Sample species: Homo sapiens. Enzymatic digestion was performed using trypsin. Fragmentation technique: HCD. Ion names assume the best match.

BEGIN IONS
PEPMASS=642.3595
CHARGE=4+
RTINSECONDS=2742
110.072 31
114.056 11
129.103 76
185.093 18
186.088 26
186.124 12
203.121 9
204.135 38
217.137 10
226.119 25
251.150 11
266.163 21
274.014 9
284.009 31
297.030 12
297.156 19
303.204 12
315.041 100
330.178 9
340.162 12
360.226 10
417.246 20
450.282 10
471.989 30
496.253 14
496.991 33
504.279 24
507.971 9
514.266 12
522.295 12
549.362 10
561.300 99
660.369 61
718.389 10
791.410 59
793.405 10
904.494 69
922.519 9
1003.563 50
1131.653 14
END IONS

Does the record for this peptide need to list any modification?
Yep: acetylation on the N-terminus.

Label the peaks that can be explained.
mz,ion
204.135,y2 +GK
303.204,y3 +V
360.226,y4 +G
417.246,y5 +G
504.279,y6 +S
561.300,y7 +G
660.369,y8 +V
791.410,y9 +M
904.494,y10 +I
1003.563,y11 +V
1131.653,y12 +K
114.056,b1 +(ac)-A
185.093,b2 +A
514.266,b5 +NKS
718.389,b14^2+
129.103,y1-H2O
186.124,y2-H2O
496.253,b5-H2O
186.088,int AN
251.150,int LH
266.163,int HK
330.178,int NKS
450.282,int ALHK
110.072,Imm-H

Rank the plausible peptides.
(ac)-AANKSKGQSSLALHKVIMVGSGGVGK
Probability correct: 0.99

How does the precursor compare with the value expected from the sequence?
theoretical_mz=642.3588; error=+1.1 ppm.

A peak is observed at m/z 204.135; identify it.
Peak at m/z 204.135, assigned y2: the last 2 residues (GK), charge 1+.

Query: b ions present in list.
b1, b2, b5 and b14.